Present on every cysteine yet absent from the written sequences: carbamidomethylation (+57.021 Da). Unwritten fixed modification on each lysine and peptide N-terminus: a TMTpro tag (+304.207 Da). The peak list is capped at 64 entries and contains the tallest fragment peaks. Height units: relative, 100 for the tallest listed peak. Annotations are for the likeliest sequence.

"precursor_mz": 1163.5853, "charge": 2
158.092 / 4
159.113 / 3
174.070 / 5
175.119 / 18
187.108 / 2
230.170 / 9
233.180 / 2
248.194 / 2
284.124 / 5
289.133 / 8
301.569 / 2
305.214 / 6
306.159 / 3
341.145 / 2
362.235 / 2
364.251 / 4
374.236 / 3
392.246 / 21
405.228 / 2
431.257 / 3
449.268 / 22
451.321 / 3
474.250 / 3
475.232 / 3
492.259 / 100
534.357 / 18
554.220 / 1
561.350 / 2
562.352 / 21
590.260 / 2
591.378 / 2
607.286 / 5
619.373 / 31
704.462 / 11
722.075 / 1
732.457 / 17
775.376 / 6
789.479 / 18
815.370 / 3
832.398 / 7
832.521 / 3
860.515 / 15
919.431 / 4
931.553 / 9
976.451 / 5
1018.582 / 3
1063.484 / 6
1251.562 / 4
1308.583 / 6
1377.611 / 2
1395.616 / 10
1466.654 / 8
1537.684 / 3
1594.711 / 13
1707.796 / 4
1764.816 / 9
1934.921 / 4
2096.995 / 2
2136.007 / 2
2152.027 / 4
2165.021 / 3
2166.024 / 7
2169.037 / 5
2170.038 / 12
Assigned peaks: y1+ at 175.12, y2+ at 306.16, y3+ at 405.23, y4+ at 492.26, y5+ at 607.29, y7+ at 775.38, y8+ at 832.40, y9+ at 919.43, y10+ at 976.45, y11+ at 1063.48, y13+ at 1251.56, y14+ at 1308.58, y15+ at 1395.62, y16+ at 1466.65, y17+ at 1537.68, y18+ at 1594.71, y19+ at 1707.80, y20+ at 1764.82, y22+ at 1934.92, b1+ at 392.25, b2+ at 449.27, b3+ at 562.35, b4+ at 619.37, b5+ at 732.46, b6+ at 789.48, b7+ at 860.52, b8+ at 931.55, b9+ at 1018.58, y1-NH3+ at 158.09, y2-NH3+ at 289.13, y4-H2O+ at 474.25, y4-NH3+ at 475.23, y5-NH3+ at 590.26, y8-NH3+ at 815.37, y15-H2O+ at 1377.61, b2-H2O+ at 431.26, a1+ at 364.25, a3+ at 534.36, a4+ at 591.38, a5+ at 704.46, a7+ at 832.52, internal SV-CO at 159.11, internal SV at 187.11, internal PAD at 284.12, internal GPAD at 341.15, tag ion at 305.21
Possible peptides: {"SGLGLGAASGSTSGSGPADSVMR": 0.99}
Mods: only the fixed ones
Elemental formula: C88[13C]7H161N27[15N]2O36S
Calculated monoisotopic mass: 2325.1555 Da
Explained intensity: 87%
Cleavages seen: 20 of 22
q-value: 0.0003
Stretches of unproven order: S11-T12, P17-A18

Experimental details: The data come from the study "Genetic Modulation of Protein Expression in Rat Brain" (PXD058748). Source species: Rattus norvegicus. Sample details: material: whole brain. The proteins had been digested by trypsin. The spectra come from Orbitrap Fusion, and fragmentation was by HCD.